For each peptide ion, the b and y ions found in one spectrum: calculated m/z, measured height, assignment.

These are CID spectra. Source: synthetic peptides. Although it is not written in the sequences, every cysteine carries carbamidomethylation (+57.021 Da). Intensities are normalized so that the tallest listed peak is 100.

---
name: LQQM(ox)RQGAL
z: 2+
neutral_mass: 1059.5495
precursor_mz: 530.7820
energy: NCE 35
mass: [203.14,242.15,260.16,337.18,370.21,388.22,401.21,410.21,429.72,465.23,474.24,517.24,544.32,673.35,691.36,801.40,819.41,858.43,929.46]
rel: [3.0,19.0,2.0,1.0,8.0,5.0,16.0,15.0,20.0,100.0,25.0,5.0,10.0,10.0,16.0,14.0,72.0,10.0,3.0]
annotation: ["y2","b2","y3","b5²⁺","b3","y4","b6²⁺","y7²⁺","b7²⁺","b8²⁺","y8²⁺","b4","y5","b5","y6","b6","y7","b7","b8"]

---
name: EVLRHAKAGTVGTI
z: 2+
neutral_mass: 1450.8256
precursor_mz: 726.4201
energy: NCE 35
mass: [229.12,290.17,389.24,409.24,417.75,453.27,481.78,490.29,498.30,532.30,547.31,555.82,581.84,610.35,612.36,618.35,635.36,660.87,661.90,706.40,746.44,817.48,834.49,905.53,954.54,962.55,1063.60,1110.64,1162.67,1219.69,1223.72]
rel: [3.0,3.0,5.0,4.0,3.0,4.0,7.0,3.0,32.0,21.0,6.0,10.0,100.0,37.0,10.0,18.0,25.0,97.0,50.0,72.0,22.0,19.0,89.0,41.0,24.0,16.0,12.0,4.0,5.0,2.0,2.0]
annotation: ["b2","y3","y4","y9²⁺","b7²⁺","b8²⁺","b9²⁺","y5","b4","b10²⁺","y6","y11²⁺","b11²⁺","b12²⁺","y12²⁺","y7","b5","b13²⁺","y13²⁺","b6","y8","y9","b7","b8","y10","b9","b10","y11","b11","b12","y12"]

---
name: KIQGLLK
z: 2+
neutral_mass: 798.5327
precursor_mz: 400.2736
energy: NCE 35
mass: [147.11,242.19,260.20,270.68,336.23,370.24,427.27,430.30,540.35,558.36,653.43,671.45]
rel: [19.0,8.0,10.0,1.0,2.0,3.0,1.0,19.0,22.0,59.0,41.0,100.0]
annotation: ["y1","b2","y2","b5²⁺","y6²⁺","b3","b4","y4","b5","y5","b6","y6"]

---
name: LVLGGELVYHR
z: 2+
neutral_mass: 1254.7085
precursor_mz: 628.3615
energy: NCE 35
mass: [213.16,312.18,326.24,383.27,437.23,440.29,465.74,475.24,522.29,541.31,569.33,571.82,574.31,682.41,687.39,781.48,816.44,873.46,930.48,944.55,1043.56,1081.60]
rel: [10.0,6.0,2.0,2.0,3.0,2.0,11.0,32.0,100.0,3.0,8.0,8.0,18.0,7.0,12.0,9.0,5.0,13.0,24.0,3.0,32.0,7.0]
annotation: ["b2","y2","b3","b4","y7²⁺","b5","y8²⁺","y3","y9²⁺","b10²⁺","b6","y10²⁺","y4","b7","y5","b8","y6","y7","y8","b9","y9","b10"]

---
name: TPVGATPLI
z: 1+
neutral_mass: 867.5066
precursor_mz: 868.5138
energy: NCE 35
mass: [298.18,342.24,355.20,426.23,443.29,527.28,571.34,624.34,670.41,737.42,767.47]
rel: [3.0,20.0,3.0,14.0,15.0,100.0,2.0,4.0,8.0,40.0,4.0]
annotation: ["b3","y3","b4","b5","y4","b6","y6","b7","y7","b8","y8"]

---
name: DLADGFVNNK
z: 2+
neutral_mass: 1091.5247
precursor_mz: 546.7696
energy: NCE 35
mass: [229.12,261.16,300.16,339.68,375.20,397.20,415.18,432.71,472.20,474.27,489.26,619.27,621.34,678.36,718.34,793.38,832.38,864.42,946.43]
rel: [40.0,6.0,17.0,2.0,32.0,4.0,24.0,17.0,13.0,33.0,11.0,23.0,14.0,41.0,27.0,57.0,9.0,100.0,29.0]
annotation: ["b2","y2","b3","y6²⁺","y3","y7²⁺","b4","y8²⁺","b5","y4","y9²⁺","b6","y5","y6","b7","y7","b8","y8","b9"]

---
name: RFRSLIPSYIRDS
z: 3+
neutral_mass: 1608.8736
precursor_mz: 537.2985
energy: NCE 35
mass: [230.64,274.16,330.70,377.18,387.24,419.21,435.77,475.75,479.29,490.26,547.31,560.82,617.36,653.33,660.39,727.39,740.36,773.48,837.41,870.53,950.49,1063.58,1150.61]
rel: [17.2,17.2,24.1,3.4,27.6,55.2,3.4,6.9,13.8,10.3,17.2,48.3,44.8,24.1,6.9,17.2,31.0,6.9,100.0,34.5,3.4,3.4,3.4]
annotation: ["b3²⁺","b4²⁺","b5²⁺","y3","b6²⁺","y7²⁺","b7²⁺","y8²⁺","b8²⁺","y4","b4","b9²⁺","b10²⁺","y5","b5","y12²⁺","y6","b6","y7","b7","y8","y9","y10"]

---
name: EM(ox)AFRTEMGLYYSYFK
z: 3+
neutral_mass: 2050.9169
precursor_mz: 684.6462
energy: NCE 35
mass: [229.13,272.64,277.09,294.18,326.15,354.17,435.71,441.19,457.24,492.25,506.71,520.76,535.23,544.28,586.28,591.77,650.80,651.29,673.30,701.32,707.34,752.34,754.83,779.37,798.35,852.91,870.40,879.88,881.38,888.43,953.41,961.94,983.49,1012.42,1040.51,1069.44,1171.55,1182.53]
rel: [3.0,1.0,6.0,4.0,2.0,4.0,23.0,3.0,12.0,12.0,9.0,9.0,5.0,24.0,26.0,17.0,4.0,6.0,20.0,2.0,69.0,1.0,4.0,12.0,4.0,7.0,100.0,3.0,2.0,29.0,5.0,4.0,9.0,1.0,31.0,4.0,9.0,3.0]
annotation: ["y3²⁺","y4²⁺","b2","y2","b5²⁺","y5²⁺","y6²⁺","b7²⁺","y3","y7²⁺","b8²⁺","y8²⁺","b9²⁺","y4","y9²⁺","b10²⁺","y10²⁺","b5","b11²⁺","y11²⁺","y5","b6","b12²⁺","y12²⁺","b13²⁺","y13²⁺","y6","b14²⁺","b7","y14²⁺","b15²⁺","y15²⁺","y7","b8","y8","b9","y9","b10"]